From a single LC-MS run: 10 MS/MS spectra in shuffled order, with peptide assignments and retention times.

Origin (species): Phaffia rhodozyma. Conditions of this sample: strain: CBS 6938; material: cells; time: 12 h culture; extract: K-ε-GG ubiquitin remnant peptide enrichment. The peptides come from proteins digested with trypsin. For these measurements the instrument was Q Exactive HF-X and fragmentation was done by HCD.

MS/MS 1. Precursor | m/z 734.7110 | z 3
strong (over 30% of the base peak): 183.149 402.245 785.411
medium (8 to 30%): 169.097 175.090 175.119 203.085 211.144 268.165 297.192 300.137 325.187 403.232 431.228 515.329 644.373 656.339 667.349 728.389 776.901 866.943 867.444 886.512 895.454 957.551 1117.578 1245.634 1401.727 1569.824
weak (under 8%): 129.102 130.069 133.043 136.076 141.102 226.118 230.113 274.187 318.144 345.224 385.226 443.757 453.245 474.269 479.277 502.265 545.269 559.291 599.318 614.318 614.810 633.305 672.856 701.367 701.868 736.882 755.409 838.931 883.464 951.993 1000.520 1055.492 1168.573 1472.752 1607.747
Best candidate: MAPIGYPAGVQC[Carbamidomethyl]AK[GG]EIGAVR, 99%
Ion assignments:
y1+: 175.119
y2+: 274.187
y3+: 345.224
y4+: 402.245
y5+: 515.329
y6+: 644.373
y7+: 886.512
y7++: 443.757
y8+: 957.551
y8++: 479.277
y9+: 1117.578
y9++: 559.291
y10+: 1245.634
y11++: 672.856
y12+: 1401.727
y12++: 701.367
y13+: 1472.752
y13++: 736.882
y14+: 1569.824
y14++: 785.411
y15++: 866.943
y16++: 895.454
y17++: 951.993
y18++: 1000.520
y18+++: 667.349
b2+: 203.085
b3+: 300.137
b6+: 633.305
y10-H2O++: 614.318
y10-NH3++: 614.810
y14-NH3++: 776.901
a2+: 175.090
internal AP-CO: 141.102
internal AP: 169.097
internal PI-CO: 183.149
internal PI: 211.144
internal PAG: 226.118
internal PIG: 268.165
internal GYP: 318.144
internal PAGV: 325.187
internal PIGY: 431.228
internal PAGVQ: 453.245
internal PIGYPA: 599.318
imm(C(cam)): 133.043
imm(Y): 136.076
y12++ isotope: 701.868
y15++ isotope: 867.444
Recorded at 76.9 min

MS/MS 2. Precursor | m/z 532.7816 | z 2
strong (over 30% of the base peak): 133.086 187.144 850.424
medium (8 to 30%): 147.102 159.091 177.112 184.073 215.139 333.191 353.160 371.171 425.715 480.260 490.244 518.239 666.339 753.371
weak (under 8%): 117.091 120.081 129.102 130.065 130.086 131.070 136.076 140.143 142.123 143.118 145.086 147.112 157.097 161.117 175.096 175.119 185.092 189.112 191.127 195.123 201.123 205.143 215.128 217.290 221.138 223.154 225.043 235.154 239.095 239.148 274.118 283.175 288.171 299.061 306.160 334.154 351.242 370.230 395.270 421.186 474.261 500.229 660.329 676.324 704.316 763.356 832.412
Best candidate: TLPSWFWK, 99%
Ion assignments:
y1+: 147.112
y2+: 333.191
y3+: 480.260
y4+: 666.339
y5+: 753.371
y6+: 850.424
y6++: 425.715
b2+: 215.139
y1-H2O+: 129.102
y1-NH3+: 130.086
y6-H2O+: 832.412
a2+: 187.144
internal PS-CO: 157.097
internal PS: 185.092
internal SW: 274.118
internal WF-CO: 306.160
internal WF: 334.154
internal PSW-H2O: 353.160
internal PSW: 371.171
internal SWF: 421.186
internal PSWF: 518.239
internal PSWFW: 704.316
imm(F): 120.081
imm(W): 159.091
Recorded at 86.8 min

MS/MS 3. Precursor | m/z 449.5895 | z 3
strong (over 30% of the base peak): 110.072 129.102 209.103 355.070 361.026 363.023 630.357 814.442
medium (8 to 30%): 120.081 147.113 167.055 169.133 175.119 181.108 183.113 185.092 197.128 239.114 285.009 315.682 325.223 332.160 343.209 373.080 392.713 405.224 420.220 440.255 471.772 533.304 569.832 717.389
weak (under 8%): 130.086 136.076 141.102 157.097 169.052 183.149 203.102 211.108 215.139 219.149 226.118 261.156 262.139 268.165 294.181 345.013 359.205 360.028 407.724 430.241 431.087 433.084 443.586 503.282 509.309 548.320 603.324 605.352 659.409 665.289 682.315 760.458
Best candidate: HAPVKPSPLASSR, 99%
Ion assignments:
y1+: 175.119
y4+: 420.220
y5+: 533.304
y6+: 630.357
y6++: 315.682
y7+: 717.389
y9++: 471.772
y11++: 569.832
y12++: 605.352
b2+: 209.103
b4+: 405.224
b7++: 359.205
y3-NH3+: 332.160
a2+: 181.108
prec-H2O+++: 443.586
internal APV: 268.165
internal PVK: 325.223
internal PVKPS: 509.309
imm(H): 110.072
Recorded at 13.5 min

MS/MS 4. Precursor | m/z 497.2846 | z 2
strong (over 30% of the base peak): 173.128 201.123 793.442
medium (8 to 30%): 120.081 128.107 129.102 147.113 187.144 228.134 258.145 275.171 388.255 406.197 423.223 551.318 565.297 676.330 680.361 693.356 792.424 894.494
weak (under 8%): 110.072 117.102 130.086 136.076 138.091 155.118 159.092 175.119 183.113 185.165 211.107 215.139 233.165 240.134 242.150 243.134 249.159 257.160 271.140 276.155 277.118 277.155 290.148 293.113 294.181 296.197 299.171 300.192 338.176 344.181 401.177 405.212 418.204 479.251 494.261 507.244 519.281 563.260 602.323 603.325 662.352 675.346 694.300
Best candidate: VTLEYLQK, 99%
Ion assignments:
y1+: 147.113
y2+: 275.171
y3+: 388.255
y4+: 551.318
y5+: 680.361
y6+: 793.442
y7+: 894.494
b2+: 201.123
y1-H2O+: 129.102
y1-NH3+: 130.086
y2-H2O+: 257.160
y2-NH3+: 258.145
y5-H2O+: 662.352
b2-H2O+: 183.113
b3-H2O+: 296.197
a2+: 173.128
internal TL-CO: 187.144
internal TL: 215.139
internal LQ: 242.150
internal LE: 243.134
internal YL-CO: 249.159
internal YL: 277.155
internal EY: 293.113
internal TLE: 344.181
internal YLQ: 405.212
internal LEY: 406.197
internal TLEY: 507.244
internal LEYL: 519.281
imm(Y): 136.076
Another precursor seems to contribute: SLVQAAFEK [z=2] - y2+ 276.155, b3+ 300.192, y3+ 423.223, y4+ 494.261, y5+ 565.297, y6+ 693.356, y7+ 792.424
Recorded at 56.0 min

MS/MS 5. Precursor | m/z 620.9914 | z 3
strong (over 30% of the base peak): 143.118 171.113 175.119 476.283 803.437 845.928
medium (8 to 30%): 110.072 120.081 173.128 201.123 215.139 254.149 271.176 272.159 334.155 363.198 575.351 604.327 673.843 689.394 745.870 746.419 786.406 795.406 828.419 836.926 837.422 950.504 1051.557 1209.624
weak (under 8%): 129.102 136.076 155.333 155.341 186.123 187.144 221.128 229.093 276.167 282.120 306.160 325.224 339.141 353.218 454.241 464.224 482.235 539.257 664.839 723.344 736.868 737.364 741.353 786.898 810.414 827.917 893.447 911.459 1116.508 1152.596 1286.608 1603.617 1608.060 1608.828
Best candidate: AVTVGSHGTTFGGNVLSTR, 99%
Ion assignments:
y1+: 175.119
y2+: 276.167
y3+: 363.198
y4+: 476.283
y5+: 575.351
y6+: 689.394
y7+: 746.419
y8+: 803.437
y9+: 950.504
y10+: 1051.557
y11+: 1152.596
y12+: 1209.624
y13++: 673.843
y15++: 745.870
y16++: 795.406
y17++: 845.928
b2+: 171.113
b3+: 272.159
b9+: 810.414
b10+: 911.459
b14+: 1286.608
y8-NH3+: 786.406
y13-H2O++: 664.839
y15-H2O++: 736.868
y15-NH3++: 737.364
y16-NH3++: 786.898
y17-H2O++: 836.926
y17-NH3++: 837.422
b3-H2O+: 254.149
b4-H2O+: 353.218
b10-H2O+: 893.447
a2+: 143.118
internal VT-CO: 173.128
internal VT: 201.123
internal GGN: 229.093
internal GSH: 282.120
internal GSHG: 339.141
imm(H): 110.072
imm(F): 120.081
Recorded at 58.9 min

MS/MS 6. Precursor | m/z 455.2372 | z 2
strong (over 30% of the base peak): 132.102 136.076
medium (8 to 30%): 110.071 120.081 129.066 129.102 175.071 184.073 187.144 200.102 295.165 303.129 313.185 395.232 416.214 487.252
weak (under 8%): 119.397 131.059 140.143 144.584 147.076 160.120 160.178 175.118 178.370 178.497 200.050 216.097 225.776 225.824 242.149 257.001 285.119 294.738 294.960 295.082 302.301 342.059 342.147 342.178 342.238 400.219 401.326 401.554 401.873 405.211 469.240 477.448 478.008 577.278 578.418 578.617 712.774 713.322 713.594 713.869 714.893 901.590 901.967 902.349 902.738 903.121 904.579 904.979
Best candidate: SSQLAQYL, 99%
Ion assignments:
y1+: 132.102
y2+: 295.165
b2+: 175.071
b3+: 303.129
b4+: 416.214
b5+: 487.252
y3-H2O+: 405.211
b3-H2O+: 285.119
b5-H2O+: 469.240
a2+: 147.076
internal QLA: 313.185
internal SQLA: 400.219
imm(Y): 136.076
Recorded at 78.6 min

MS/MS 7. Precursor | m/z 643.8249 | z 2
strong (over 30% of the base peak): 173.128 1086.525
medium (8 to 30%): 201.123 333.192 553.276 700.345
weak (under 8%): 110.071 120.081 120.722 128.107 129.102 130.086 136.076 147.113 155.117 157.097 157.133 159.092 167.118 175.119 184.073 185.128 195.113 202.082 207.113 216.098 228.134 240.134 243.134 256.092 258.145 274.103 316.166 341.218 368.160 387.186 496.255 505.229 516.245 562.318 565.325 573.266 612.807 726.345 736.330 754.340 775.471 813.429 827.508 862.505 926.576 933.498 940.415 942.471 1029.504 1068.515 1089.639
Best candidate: TVGSELFGYWK, 99%
Ion assignments:
y1+: 147.113
y2+: 333.192
y3+: 496.255
y4+: 553.276
y5+: 700.345
y6+: 813.429
y7+: 942.471
y8+: 1029.504
y9+: 1086.525
b2+: 201.123
b3+: 258.145
y1-H2O+: 129.102
y1-NH3+: 130.086
y2-NH3+: 316.166
y9-H2O+: 1068.515
b3-H2O+: 240.134
a2+: 173.128
internal VG: 157.097
internal EL: 243.134
internal GSE-H2O: 256.092
internal GSE: 274.103
internal FGY: 368.160
internal GSEL: 387.186
imm(F): 120.081
imm(Y): 136.076
imm(W): 159.092
Recorded at 86.3 min

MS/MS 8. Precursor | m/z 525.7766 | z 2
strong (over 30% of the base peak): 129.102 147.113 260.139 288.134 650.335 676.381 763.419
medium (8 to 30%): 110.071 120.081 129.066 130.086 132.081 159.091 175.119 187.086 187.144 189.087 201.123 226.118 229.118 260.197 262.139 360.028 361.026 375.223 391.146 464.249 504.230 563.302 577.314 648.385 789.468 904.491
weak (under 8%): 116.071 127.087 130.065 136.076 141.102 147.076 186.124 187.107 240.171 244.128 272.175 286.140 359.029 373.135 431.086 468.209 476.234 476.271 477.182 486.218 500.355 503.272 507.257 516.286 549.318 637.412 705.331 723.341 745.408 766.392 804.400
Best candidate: TWISSSEIK, 99%
Ion assignments:
y1+: 147.113
y2+: 260.197
y4+: 476.271
y5+: 563.302
y6+: 650.335
y7+: 763.419
b2+: 288.134
y1-H2O+: 129.102
y1-NH3+: 130.086
y7-H2O+: 745.408
a2+: 260.139
internal IS: 201.123
internal SSSE: 391.146
imm(W): 159.091
Recorded at 55.3 min

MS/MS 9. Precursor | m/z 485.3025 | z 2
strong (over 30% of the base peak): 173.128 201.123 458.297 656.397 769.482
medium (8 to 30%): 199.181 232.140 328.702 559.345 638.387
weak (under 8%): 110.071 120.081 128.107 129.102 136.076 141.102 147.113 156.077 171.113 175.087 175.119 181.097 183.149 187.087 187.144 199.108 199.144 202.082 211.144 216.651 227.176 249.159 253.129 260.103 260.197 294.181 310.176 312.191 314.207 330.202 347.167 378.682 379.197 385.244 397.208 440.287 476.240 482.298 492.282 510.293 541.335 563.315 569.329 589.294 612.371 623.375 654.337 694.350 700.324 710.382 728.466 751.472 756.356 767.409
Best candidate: TVLPTPTLK, 99%
Ion assignments:
y1+: 147.113
y2+: 260.197
y4+: 458.297
y5+: 559.345
y6+: 656.397
y6++: 328.702
y7+: 769.482
y7++: 385.244
b2+: 201.123
b3+: 314.207
y1-H2O+: 129.102
y4-H2O+: 440.287
y5-H2O+: 541.335
y6-H2O+: 638.387
y7-H2O+: 751.472
a2+: 173.128
internal PT-CO: 171.113
internal PT-H2O: 181.097
internal LP-CO: 183.149
internal PT: 199.108
internal LP: 211.144
internal LPT-H2O: 294.181
internal LPT: 312.191
internal PTPT: 397.208
internal PTPTL: 510.293
Recorded at 56.8 min

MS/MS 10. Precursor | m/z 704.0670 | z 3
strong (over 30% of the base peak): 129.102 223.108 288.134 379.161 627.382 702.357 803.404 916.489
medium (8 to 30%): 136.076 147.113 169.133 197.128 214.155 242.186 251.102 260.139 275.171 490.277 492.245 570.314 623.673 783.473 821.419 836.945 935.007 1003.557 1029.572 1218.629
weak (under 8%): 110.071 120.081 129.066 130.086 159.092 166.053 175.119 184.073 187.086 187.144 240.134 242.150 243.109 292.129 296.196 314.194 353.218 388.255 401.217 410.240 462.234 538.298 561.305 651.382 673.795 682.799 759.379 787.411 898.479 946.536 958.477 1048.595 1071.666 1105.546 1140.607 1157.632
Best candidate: IKPVVNQILFHPYVWEK, 99%
Ion assignments:
y1+: 147.113
y3+: 462.234
y4+: 561.305
y6+: 821.419
y7+: 958.477
y8+: 1105.546
y9+: 1218.629
y12++: 787.411
y13++: 836.945
y15++: 935.007
y15+++: 623.673
b2+: 242.186
y1-H2O+: 129.102
y1-NH3+: 130.086
y3-NH3++: 223.108
y6-H2O+: 803.404
internal PVV: 296.196
internal PVVN: 410.240
internal PVVNQ: 538.298
internal PVVNQI: 651.382
imm(H): 110.071
imm(F): 120.081
imm(Y): 136.076
imm(W): 159.092
Recorded at 84.5 min